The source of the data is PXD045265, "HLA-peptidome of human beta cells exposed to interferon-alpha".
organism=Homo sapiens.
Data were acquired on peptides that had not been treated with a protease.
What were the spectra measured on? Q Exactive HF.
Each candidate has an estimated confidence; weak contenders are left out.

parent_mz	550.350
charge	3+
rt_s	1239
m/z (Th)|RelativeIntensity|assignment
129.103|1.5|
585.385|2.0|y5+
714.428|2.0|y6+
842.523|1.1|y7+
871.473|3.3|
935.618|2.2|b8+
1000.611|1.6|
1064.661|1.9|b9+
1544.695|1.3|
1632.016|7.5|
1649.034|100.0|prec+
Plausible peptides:
  VVRKPLNKEGKKPR (0.60)
Precursor neutral mass: 1648.028 Da